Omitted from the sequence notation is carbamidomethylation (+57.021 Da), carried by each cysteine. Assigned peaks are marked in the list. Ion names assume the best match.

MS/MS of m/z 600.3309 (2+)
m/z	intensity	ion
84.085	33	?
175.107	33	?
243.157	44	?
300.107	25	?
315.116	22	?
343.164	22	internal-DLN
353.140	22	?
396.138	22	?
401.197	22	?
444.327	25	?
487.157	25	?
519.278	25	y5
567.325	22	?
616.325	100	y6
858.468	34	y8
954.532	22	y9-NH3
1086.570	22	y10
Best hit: IDLNKPSGEVK (confidence 90%)
Mods: none
Molecular formula: C52H90N14O18
Theoretical neutral mass: 1198.6558 Da
Error: -7.1 ppm
Backbone bonds with an ion: 4 of 10
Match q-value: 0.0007
Observed mass: 1198.647 Da
Order not shown by the fragments: D2-L3, N4-K5, S7-K11

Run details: Conditions of this sample: organism: Helicobacter pylori. Protease used: trypsin.